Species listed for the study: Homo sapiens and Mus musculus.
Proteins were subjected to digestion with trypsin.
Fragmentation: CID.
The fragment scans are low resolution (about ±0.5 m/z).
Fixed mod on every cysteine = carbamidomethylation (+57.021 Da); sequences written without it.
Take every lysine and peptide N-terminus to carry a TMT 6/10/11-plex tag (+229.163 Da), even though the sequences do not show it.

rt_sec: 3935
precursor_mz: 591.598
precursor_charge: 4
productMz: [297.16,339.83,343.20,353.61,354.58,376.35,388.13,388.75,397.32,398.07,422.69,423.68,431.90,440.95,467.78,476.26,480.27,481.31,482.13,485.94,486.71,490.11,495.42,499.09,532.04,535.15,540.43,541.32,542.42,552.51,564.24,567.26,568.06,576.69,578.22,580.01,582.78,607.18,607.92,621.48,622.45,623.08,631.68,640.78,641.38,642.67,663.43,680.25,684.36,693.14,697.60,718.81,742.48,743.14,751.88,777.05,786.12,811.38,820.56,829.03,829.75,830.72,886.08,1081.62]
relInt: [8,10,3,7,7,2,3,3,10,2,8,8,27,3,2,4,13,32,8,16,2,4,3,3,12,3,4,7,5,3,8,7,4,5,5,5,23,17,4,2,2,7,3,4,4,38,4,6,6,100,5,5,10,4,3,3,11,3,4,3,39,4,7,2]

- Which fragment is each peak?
  297.16 [b3^2] | 343.20 [b1] | 397.32 [b5^2] | 431.90 [b6-H2O^2] | 480.27 [b2] | 481.31 [b7-H2O^2] | 485.94 [y6^2] | 532.04 [b8-H2O^2] | 607.18 [y8^2] | 642.67 [y9^2] | 693.14 [y10^2] | 697.60 [b11^2] | 742.48 [y11^2] | 786.12 [y12^2] | 829.75 [y13^2] | 886.08 [y14^2]

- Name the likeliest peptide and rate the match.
  LHLLSSVTAELPEDKPR
How sure: firm